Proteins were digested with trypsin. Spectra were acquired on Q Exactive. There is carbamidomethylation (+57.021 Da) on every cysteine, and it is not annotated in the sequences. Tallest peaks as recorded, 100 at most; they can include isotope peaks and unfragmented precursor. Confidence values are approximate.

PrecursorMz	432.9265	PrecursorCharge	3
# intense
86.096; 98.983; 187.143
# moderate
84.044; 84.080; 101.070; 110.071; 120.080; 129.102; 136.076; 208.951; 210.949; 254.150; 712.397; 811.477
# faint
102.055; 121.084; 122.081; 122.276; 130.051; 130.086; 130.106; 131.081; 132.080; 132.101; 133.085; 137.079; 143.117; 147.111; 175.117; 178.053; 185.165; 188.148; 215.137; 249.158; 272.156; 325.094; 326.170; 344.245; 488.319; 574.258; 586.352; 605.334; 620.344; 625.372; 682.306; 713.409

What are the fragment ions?
175.117	y1
488.319	y4
625.372	y5
712.397	y6
811.477	y7
215.137	b2
272.156	b3
254.150	b3-H2O
187.143	a2
86.096	Imm-L/I
110.071	Imm-H
188.148	a2+i

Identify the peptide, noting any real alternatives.
TLGTLVSHVTLR
Posterior probability: 99%

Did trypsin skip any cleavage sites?
None.

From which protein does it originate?
Stalled ribosome sensor GCN1 (Gcn1, E9PVA8), residues 915 to 926.

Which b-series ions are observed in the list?
b2 and b3.

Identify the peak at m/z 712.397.
m/z 712.397 is assigned as y6, that is, the last 6 residues (SHVTLR), charge 1+.